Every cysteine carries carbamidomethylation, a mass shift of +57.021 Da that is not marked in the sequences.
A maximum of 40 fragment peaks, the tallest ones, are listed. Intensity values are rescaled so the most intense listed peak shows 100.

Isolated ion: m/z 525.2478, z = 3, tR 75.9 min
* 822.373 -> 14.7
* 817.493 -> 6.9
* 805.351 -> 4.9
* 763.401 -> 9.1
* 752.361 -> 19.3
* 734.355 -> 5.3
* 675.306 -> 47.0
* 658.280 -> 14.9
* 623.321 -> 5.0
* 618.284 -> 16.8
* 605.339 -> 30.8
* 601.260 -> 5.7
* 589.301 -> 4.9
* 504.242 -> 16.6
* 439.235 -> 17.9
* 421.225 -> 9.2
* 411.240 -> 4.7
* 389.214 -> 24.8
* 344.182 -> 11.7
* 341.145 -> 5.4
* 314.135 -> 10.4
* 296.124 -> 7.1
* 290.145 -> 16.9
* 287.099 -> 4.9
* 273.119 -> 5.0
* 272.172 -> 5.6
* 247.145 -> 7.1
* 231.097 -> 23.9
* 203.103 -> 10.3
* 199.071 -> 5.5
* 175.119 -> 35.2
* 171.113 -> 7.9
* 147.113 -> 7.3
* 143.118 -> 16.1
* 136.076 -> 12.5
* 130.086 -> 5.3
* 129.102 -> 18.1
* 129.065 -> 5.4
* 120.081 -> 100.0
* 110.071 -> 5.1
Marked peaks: y_1 +R = 175.119 | y_2 +D = 290.145 | y_3 +V = 389.214 | y_4 +D = 504.242 | y_5 +N = 618.284 | y_6 +G = 675.306 | y_7 +F = 822.373 | b_3 +KFY = 439.235 | b_5 +PS = 623.321 | b_6 +E = 752.361 | y_2-NH3 = 273.119 | y_5-NH3 = 601.260 | y_6-NH3 = 658.280 | y_7-NH3 = 805.351 | b_3-H2O = 421.225 | b_6-H2O = 734.355 | a_3 = 411.240 | int GND = 287.099 | int PSE-H2O = 296.124 | int PSE = 314.135 | imm F = 120.081 | imm Y = 136.076
Proposed peptide: KFYPSEFGNDVDR
Chance of being right: 99%
Formula: C71H100N18O23
Mass error: +0.4 ppm
Cleavages seen: 9 of 12

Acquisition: Biological source: Glycine max. Digestion: trypsin. The mass spectrometer used for acquisition was Q Exactive HF.